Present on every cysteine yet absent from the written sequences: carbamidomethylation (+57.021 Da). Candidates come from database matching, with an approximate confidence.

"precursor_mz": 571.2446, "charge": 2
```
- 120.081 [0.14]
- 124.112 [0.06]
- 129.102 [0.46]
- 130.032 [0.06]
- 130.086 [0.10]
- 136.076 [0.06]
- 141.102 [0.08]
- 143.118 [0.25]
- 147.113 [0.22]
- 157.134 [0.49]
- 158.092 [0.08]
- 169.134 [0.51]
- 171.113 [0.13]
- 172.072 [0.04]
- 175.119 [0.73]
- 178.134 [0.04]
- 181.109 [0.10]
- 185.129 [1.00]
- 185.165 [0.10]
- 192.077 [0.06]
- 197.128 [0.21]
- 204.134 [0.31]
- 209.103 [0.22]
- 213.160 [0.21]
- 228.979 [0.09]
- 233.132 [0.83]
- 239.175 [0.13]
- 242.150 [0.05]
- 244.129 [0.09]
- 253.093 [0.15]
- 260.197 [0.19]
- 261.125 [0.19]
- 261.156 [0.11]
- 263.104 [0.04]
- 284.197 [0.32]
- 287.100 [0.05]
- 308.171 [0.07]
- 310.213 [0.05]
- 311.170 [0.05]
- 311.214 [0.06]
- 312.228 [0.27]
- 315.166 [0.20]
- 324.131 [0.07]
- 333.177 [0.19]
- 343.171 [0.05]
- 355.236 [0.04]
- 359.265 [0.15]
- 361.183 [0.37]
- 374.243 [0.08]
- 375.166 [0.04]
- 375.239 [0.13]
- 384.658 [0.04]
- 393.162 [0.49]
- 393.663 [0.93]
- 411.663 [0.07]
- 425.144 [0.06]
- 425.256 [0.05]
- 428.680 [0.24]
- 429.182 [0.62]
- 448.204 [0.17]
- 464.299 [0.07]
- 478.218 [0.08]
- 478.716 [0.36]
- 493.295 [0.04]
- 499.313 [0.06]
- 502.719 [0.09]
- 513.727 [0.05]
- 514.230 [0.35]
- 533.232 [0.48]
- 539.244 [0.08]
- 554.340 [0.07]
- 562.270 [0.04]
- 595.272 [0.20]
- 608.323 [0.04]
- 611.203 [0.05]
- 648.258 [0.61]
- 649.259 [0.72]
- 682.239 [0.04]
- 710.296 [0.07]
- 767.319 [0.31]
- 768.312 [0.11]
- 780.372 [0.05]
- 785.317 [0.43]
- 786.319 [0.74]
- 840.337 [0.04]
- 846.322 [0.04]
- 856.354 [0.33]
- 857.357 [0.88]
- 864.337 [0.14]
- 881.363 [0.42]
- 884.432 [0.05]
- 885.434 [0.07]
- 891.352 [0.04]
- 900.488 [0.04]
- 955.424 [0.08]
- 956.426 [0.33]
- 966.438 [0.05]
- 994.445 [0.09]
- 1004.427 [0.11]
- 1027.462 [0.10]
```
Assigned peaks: 147.113 [y1 +K]; 204.134 [y2 +G]; 333.177 [y3 +E]; 448.204 [y4 +D]; 595.272 [y5 +F]; 710.296 [y6 +D]; 767.319 [y7 +G]; 881.363 [y8 +N]; 994.445 [y9 +L]; 261.125 [b2 +M[Oxidation]L]; 375.166 [b3 +N]; 129.102 [y1-H2O]; 130.086 [y1-NH3]; 315.166 [y3-H2O]; 864.337 [y8-NH3]; 197.128 [b2-CH4SO]; 311.170 [b3-CH4SO]; 233.132 [a2]; 539.244 [precursor-CH4SO^2]; 120.081 [immonium F]
Proposed sequence: M[Oxidation]LNGDFDEGK
Certainty: 99%
Modified residues: oxidation on M1
Formula: C47H72N12O19S
Calculated monoisotopic mass: 1140.4757 Da
Share of listed intensity explained: 22%
Backbone bonds with an ion: 9 of 9
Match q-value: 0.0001
Observed mass: 1140.475 Da
Order taken from the database: none

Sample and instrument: Experimental condition: organism: Metallosphaera javensis; material: whole cells; treatment: none (host monoculture). Digestion protease: trypsin. Spectra from Orbitrap Exploris 480, fragmentation method HCD.